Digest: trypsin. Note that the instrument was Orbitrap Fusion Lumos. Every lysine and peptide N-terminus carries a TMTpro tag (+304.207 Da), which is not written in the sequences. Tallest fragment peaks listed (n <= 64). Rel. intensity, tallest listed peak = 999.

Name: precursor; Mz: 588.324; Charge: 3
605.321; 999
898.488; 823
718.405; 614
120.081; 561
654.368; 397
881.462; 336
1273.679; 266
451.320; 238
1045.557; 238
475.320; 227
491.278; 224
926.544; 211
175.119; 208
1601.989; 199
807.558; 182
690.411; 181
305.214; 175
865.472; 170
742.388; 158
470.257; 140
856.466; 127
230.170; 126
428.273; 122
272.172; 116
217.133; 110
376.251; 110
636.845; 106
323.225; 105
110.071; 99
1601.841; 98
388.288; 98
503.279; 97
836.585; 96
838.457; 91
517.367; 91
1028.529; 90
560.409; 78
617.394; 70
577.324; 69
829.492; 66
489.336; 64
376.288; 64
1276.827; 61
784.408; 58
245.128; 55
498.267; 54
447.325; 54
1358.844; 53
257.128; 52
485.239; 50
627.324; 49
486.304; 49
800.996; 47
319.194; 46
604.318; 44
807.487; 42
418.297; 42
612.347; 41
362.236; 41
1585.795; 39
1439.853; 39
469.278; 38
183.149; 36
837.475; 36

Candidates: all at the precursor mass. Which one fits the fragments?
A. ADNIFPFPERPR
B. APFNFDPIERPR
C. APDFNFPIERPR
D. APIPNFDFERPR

It is A, ADNIFPFPERPR.

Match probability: 99%
Fragment annotation: immonium F at 120.081, y1 at 175.119, internal FP-CO at 217.133, internal FP at 245.128, y2 at 272.172, tag ion at 305.214, b1 at 376.251, y3 at 428.273, b2 at 491.278, a3 at 577.324, b3 at 605.321, internal PFPER at 627.324, y10²⁺ at 636.845, y5 at 654.368, a4 at 690.411, b4 at 718.405, y6-NH3 at 784.408, a5 at 837.475, b5 at 865.472, y7-NH3 at 881.462, y7 at 898.488, y8-NH3 at 1028.529, y8 at 1045.557